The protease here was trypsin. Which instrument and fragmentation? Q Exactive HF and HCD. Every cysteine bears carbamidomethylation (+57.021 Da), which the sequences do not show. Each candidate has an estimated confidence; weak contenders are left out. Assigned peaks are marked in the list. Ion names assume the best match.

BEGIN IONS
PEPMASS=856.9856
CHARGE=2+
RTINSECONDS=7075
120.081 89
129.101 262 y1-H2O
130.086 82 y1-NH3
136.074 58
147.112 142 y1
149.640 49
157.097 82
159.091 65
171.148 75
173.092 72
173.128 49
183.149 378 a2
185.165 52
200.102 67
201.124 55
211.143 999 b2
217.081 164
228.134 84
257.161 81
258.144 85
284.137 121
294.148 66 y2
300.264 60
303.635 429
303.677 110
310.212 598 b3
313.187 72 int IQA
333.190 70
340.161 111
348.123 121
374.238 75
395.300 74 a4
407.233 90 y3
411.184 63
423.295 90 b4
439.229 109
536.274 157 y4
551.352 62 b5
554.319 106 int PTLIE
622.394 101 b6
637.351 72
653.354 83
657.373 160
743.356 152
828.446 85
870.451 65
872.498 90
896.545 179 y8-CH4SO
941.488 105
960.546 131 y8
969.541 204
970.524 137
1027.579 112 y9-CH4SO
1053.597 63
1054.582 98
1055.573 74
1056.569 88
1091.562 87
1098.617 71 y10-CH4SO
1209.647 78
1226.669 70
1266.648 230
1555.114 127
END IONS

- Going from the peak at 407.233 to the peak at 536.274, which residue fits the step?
  Subtraction gives 129.041, which matches the residue mass of glutamate (E) (129.043).

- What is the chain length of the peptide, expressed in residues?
  15 residues.

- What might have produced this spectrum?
  1. PLVIQAMPTLIELM(+15.99)K | 99%